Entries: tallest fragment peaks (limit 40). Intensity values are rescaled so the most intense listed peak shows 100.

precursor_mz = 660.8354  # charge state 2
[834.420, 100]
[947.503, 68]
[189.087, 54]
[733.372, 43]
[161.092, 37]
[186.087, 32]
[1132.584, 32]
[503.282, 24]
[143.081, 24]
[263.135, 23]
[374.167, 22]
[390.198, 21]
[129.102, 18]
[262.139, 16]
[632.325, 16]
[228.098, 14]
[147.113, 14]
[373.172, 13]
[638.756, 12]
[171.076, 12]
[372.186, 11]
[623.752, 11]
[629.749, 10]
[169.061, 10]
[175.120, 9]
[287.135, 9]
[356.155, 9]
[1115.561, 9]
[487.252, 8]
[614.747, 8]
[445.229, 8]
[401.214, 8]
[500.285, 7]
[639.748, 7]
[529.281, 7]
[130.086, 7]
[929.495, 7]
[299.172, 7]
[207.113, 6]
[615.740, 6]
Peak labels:
m/z 129.102: y1-H2O
m/z 130.086: y1-NH3
m/z 147.113: y1
m/z 161.092: a2
m/z 171.076: b2-H2O
m/z 186.087: int. GQ
m/z 189.087: b2
m/z 228.098: b3-H2O
m/z 262.139: y2
m/z 287.135: int. TGQ
m/z 299.172: int. GQL
m/z 356.155: b4-H2O
m/z 372.186: y3-H2O
m/z 373.172: y3-NH3
m/z 374.167: b4
m/z 390.198: y3
m/z 445.229: int. LTTE
m/z 487.252: b5
m/z 503.282: y4
m/z 529.281: y9-H2O++
m/z 632.325: y5
m/z 733.372: y6
m/z 834.420: y7
m/z 929.495: y8-H2O
m/z 947.503: y8
m/z 1115.561: y10-NH3
m/z 1132.584: y10
Assignment: STGQLTTEIQDK [secure]
Mods: none; Formula: C54H93N15O23; Calculated mass: 1319.6569 Da; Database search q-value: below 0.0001; Protein match: Alpha-2-macroglobulin (LOC127362918, A0A8P4G962); Protein positions: 1041-1052; Species: Dicentrarchus labrax

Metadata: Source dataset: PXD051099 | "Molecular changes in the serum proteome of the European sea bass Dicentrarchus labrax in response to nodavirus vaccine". The origin of the sample is Dicentrarchus labrax. The enzyme used for digestion was trypsin. Spectrometer: Orbitrap Exploris 480.